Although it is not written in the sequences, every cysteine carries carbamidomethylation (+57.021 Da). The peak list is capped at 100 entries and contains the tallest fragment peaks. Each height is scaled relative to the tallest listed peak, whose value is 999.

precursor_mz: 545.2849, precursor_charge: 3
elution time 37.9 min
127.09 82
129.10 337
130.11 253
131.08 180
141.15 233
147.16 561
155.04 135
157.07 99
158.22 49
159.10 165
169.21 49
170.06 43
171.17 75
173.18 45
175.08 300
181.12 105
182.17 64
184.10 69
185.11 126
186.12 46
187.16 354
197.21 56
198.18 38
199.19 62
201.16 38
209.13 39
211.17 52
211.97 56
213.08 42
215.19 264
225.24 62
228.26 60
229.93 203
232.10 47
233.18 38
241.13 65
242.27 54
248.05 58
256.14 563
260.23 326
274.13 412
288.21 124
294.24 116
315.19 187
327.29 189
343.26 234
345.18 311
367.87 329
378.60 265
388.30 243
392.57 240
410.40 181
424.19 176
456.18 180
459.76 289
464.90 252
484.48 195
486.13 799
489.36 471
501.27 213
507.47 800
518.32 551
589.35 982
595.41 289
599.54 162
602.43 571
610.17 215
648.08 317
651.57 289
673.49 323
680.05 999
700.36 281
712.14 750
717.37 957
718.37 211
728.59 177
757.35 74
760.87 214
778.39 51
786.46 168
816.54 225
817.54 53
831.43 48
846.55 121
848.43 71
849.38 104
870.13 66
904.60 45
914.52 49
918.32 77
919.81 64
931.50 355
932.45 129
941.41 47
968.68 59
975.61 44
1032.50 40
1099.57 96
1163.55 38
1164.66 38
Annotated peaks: y1-H2O 129.10, y1 147.16, a3 184.10, a4 241.13, y2 260.23, y4 388.30, y12^3+ 456.18, y5 489.36, y14^3+ 507.47, y6 602.43, y11^2+ 610.17, y7 673.49, y13^2+ 712.14, y14^2+ 760.87, y8 786.46, b8 848.43, b10 1032.50
Proposed peptide: GGPGM[Oxidation]REM[Oxidation]LAITGAIK (98%)
Modifications: oxidation on M5 and oxidation on M8; Explained intensity: 26%; Source protein: Dihydroxy-acid dehydratase (ilvD, I7FCR6); Position in protein: 455-470; Species: Mycolicibacterium smegmatis; Order not fixed by the main ion series: R6-M8, G13-A14

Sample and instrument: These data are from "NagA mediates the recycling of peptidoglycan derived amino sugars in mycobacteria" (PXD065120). The sample was prepared from Mycolicibacterium smegmatis. Conditions of this sample: material: whole cells; medium: Middlebrook 7H9; time: mid-exponential phase (OD600 0.8); genotype: wild type. Proteins were subjected to digestion with trypsin. Instrument | Orbitrap Fusion. Fragment tolerance: 0.5 m/z.